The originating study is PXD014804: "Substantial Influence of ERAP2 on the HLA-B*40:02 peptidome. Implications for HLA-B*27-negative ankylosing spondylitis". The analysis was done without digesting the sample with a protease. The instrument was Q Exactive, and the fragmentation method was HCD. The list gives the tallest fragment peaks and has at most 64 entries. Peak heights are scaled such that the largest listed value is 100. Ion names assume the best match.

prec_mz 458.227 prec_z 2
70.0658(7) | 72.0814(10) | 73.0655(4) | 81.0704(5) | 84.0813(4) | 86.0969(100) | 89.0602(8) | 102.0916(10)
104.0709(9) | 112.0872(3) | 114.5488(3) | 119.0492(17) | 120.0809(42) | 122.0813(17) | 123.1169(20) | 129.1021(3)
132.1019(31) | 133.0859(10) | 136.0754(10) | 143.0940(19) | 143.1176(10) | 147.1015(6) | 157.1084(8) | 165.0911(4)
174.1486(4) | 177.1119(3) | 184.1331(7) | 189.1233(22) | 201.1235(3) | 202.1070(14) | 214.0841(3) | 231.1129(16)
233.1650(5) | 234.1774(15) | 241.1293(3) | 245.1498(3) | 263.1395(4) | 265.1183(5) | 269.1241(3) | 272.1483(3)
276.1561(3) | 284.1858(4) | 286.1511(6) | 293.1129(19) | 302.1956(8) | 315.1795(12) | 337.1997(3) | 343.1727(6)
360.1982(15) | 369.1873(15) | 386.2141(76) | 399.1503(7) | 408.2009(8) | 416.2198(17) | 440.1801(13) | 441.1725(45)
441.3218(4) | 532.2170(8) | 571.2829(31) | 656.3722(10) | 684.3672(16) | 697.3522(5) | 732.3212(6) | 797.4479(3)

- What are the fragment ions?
  132.1019 (y1+), 189.1233 (y2+), 276.1561 (y3+), 293.1129 (b2+), 440.1801 (b3+), 265.1183 (a2+), 86.0969 (L/I immonium), 120.0809 (F immonium), 136.0754 (Y immonium)

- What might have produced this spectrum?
  1. YEFISSGL (confidence 90%)

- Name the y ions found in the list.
  y1, y2 and y3.

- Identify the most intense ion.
  That's L/I immonium at m/z 86.0969, in other words the immonium ion of leucine or isoleucine.

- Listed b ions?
  b2 and b3.

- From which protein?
  E3 ubiquitin-protein ligase MARCHF7 (MARCHF7, Q9H992), residues 634 to 641.